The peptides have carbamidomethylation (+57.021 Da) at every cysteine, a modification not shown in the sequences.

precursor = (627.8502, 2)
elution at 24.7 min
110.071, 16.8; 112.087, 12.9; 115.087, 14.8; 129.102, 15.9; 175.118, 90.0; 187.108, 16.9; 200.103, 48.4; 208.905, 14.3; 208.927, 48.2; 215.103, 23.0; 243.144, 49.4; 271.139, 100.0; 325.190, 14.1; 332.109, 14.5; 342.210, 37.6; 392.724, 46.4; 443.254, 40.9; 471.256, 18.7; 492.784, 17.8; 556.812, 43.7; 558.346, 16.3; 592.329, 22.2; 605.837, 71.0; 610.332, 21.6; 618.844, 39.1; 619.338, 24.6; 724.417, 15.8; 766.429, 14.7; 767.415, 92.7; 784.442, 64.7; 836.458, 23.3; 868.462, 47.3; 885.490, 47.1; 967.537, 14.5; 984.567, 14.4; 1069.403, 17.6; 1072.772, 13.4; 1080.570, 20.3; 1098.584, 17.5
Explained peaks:
  175.118 y1
  558.346 y4
  784.442 y6
  392.724 y6++
  885.490 y7
  443.254 y7++
  984.567 y8
  492.784 y8++
  556.812 y10++
  592.329 y11++
  200.103 b3
  271.139 b4
  471.256 b6
  1080.570 b11
  766.429 y6-H2O
  767.415 y6-NH3
  868.462 y7-NH3
  967.537 y8-NH3
  115.087 a2
  243.144 a4
  618.844 parent-H2O++
  619.338 parent-NH3++
  610.332 PEQVR internal
  112.087 immonium R-NH3
Top candidate: AAGAVTPEQVRR
Confidence: 0.99
Elemental formula: C52H91N19O17
Mass error: +1.4 ppm
Share of listed intensity explained: 72%
Backbone bonds with an ion: 8 of 11
Protein's organism: Amycolatopsis mediterranei
Order taken from the database: P7-E8, Q9-R11

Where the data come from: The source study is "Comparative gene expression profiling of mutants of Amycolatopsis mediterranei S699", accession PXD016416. Derived from Amycolatopsis mediterranei S699. The sample: material: cells. The protease used was trypsin. Run on Q Exactive.